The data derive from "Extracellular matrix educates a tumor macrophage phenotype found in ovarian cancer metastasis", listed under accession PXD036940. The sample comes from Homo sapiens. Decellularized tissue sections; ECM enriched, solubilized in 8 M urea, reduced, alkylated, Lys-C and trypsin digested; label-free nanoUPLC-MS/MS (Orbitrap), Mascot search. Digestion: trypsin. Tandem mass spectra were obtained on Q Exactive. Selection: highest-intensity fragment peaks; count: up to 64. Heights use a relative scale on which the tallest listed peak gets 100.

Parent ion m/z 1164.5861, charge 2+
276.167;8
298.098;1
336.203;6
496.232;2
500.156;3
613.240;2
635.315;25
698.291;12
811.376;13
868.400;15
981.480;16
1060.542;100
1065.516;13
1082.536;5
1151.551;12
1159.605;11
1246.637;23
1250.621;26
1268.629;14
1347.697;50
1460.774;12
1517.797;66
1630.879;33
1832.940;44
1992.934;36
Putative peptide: VVHC(+57.02)SDLGLTSVPTNIPFDTR
Assignment confidence: confident, 99%
Modified residues: carbamidomethylation on C4
Chemical formula: C101H162N28O33S
Matched intensity: 93%
From protein: Asporin (ASPN, Q9BXN1)
Location: 85-105
Taxon: Homo sapiens
Neutral mass: 2327.158 Da
Order not shown by the fragments: S5-D6, P13-I16, P17-D19, T20-R21
Identified fragments:
- 276.17: y2
- 298.10: internal HC(+57.02)
- 336.20: b3
- 496.23: b4
- 500.16: internal HC(+57.02)SD
- 635.32: y5
- 698.29: b6
- 811.38: b7
- 868.40: b8
- 981.48: b9
- 1060.54: y9
- 1065.52: y19++
- 1082.54: b10
- 1151.55: b11-H2O
- 1159.61: y10
- 1246.64: y11
- 1250.62: b12-H2O
- 1268.63: b12
- 1347.70: y12
- 1460.77: y13
- 1517.80: y14
- 1630.88: y15
- 1832.94: y17